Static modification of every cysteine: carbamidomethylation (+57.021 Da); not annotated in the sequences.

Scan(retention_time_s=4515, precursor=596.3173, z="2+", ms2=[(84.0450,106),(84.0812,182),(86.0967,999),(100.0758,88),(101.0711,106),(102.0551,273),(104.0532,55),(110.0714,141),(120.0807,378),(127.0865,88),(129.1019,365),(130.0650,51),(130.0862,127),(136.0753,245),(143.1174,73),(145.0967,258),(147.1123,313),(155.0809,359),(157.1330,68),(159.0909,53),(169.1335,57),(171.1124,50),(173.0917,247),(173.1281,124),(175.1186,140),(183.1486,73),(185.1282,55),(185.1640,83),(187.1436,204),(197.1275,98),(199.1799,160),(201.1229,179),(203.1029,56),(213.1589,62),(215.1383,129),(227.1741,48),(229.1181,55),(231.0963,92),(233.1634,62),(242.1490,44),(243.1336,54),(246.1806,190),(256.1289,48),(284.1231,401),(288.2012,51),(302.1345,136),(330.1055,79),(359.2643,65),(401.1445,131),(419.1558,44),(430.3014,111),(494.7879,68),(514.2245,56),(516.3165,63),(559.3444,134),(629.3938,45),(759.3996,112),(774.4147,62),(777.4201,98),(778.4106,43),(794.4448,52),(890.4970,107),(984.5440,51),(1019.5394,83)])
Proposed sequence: ATELW(diox)EAIVK [90%]
PTMs: dioxidation on W5
Molecular formula: C54H86N12O18
Calculated monoisotopic mass: 1190.6183 Da
Residues the ladder does not order: A1-T2
Ion assignments: 84.0450 immonium E-H2O; 84.0812 immonium K-NH3; 86.0967 immonium L/I; 102.0551 immonium E; 129.1019 y1-H2O; 130.0862 y1-NH3; 145.0967 a2; 147.1123 y1; 155.0809 b2-H2O; 157.1330 internal-AI-CO; 159.0909 immonium W; 173.0917 b2; 185.1282 internal-AI; 185.1640 internal-IV-CO; 203.1029 internal-TE-CO; 213.1589 internal-IV; 215.1383 internal-EL-CO; 231.0963 internal-TE; 243.1336 internal-EL; 246.1806 y2; 284.1231 b3-H2O; 302.1345 b3; 359.2643 y3; 401.1445 internal-W(diox)EA-H2O; 419.1558 internal-W(diox)EA; 430.3014 y4; 559.3444 y5; 759.3996 y6-H2O; 777.4201 y6; 890.4970 y7; 1019.5394 y8

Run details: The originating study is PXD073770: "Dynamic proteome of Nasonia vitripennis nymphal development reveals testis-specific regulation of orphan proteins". The sample is from Nasonia vitripennis. The peptides result from digestion with trypsin. The instrument used was Q Exactive HF.